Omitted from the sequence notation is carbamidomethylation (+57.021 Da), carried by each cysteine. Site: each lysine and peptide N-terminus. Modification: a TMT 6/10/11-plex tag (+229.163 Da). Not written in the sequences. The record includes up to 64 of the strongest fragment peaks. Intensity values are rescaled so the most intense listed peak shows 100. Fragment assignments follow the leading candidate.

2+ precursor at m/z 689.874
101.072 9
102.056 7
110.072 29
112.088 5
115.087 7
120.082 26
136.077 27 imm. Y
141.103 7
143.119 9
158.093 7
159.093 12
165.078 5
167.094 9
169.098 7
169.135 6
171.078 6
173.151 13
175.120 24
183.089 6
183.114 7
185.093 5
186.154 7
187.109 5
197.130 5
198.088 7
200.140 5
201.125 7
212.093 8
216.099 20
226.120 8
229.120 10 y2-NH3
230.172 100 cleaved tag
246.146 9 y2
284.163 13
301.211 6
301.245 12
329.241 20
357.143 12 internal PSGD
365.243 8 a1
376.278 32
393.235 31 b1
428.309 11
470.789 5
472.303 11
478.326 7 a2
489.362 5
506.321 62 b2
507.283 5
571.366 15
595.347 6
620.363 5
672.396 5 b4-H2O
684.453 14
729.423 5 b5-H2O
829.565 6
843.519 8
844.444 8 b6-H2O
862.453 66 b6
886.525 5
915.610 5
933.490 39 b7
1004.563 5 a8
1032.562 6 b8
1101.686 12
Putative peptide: YLPSGDAVTNI
Match probability: 0.99
PTMs: only the fixed ones; Formula: C59[13C]4H100N13[15N]O20; Theoretical neutral mass: 1377.7343 Da; Termini: one end was not made by the enzyme; Order not shown by the fragments: P3-D6, N10-I11

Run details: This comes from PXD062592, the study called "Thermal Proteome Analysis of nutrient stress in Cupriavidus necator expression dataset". Sample from Cupriavidus necator H16. Conditions of this sample: strain: H16; material: cells. The digestion used trypsin. The experiment used Q Exactive as its mass spectrometer. Processing: isotope clusters collapsed and converted to charge 1; other peaks left as measured.